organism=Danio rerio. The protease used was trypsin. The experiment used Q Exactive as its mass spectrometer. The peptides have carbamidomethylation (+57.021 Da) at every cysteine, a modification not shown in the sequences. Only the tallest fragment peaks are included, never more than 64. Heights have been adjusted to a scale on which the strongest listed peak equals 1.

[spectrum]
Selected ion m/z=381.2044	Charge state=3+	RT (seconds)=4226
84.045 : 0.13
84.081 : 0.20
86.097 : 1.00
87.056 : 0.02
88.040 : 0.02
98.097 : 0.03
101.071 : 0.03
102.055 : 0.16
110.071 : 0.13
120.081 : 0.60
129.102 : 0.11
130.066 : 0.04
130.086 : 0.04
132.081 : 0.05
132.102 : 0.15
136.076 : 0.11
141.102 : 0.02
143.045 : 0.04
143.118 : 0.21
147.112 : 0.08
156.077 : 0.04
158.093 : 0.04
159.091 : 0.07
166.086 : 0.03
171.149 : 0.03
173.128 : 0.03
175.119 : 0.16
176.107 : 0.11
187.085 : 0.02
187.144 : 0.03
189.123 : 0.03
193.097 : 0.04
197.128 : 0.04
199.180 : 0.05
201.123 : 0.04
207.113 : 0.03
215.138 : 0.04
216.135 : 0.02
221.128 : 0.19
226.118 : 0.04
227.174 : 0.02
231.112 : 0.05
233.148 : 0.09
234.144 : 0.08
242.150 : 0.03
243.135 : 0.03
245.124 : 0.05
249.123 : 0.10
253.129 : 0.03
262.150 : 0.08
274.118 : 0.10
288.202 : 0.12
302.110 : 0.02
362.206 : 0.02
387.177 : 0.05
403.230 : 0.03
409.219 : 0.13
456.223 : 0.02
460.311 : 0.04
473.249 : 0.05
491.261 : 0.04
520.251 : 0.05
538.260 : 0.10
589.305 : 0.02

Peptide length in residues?
The peptide has 9 residues.

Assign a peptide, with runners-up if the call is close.
#1 KNFTLEFSR: 99%

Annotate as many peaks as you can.
y1 +R (175.119), y2 +S (262.150), y3 +F (409.219), y4 +E (538.260), b4 (491.261), y1-NH3 (158.093), y2-NH3 (245.124), y4-H2O (520.251), b2-NH3 (226.118), b4-H2O (473.249), internal-TL-CO (187.144), internal-TL-H2O (197.128), internal-TL (215.138), internal-FT-CO (221.128), internal-FT-H2O (231.112), internal-LE (243.135), internal-FT (249.123), internal-FTL (362.206), immonium E-H2O (84.045), immonium K-NH3 (84.081), immonium L/I (86.097), immonium N (87.056), immonium E (102.055), immonium F (120.081)

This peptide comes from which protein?
Calcium-transporting ATPase (atp2a1l, A0A2R8RK22), residues 481 to 489.

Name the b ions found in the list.
b4.

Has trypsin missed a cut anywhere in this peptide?
The enzyme failed to cut after K1, giving a count of 1.